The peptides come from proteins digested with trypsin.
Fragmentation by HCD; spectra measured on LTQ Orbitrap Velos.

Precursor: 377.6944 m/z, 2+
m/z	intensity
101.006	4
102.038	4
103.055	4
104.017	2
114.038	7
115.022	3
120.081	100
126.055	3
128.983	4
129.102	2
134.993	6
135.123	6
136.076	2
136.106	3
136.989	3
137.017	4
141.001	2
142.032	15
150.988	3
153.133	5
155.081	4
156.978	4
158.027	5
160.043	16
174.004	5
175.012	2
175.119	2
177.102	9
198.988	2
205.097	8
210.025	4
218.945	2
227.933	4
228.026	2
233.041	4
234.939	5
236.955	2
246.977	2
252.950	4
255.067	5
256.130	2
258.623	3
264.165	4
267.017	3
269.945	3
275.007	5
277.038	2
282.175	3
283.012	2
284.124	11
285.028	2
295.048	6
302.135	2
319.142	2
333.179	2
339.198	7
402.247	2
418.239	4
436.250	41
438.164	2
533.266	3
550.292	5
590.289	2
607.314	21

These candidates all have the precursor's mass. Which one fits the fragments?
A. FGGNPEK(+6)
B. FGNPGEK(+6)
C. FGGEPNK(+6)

It is B, FGNPGEK(+6).

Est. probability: 99%
Peak identities:
120.081  F immonium
436.250  y4
607.314  y6
284.124  int. PGE
177.102  a2
205.097  b2
339.198  y3
135.123  y1-H2O
153.133  y1
550.292  y5
155.081  int. PG
264.165  y2-H2O
418.239  y4-H2O
136.106  y1-NH3
282.175  y2
533.266  y5-NH3
319.142  b3
590.289  y6-NH3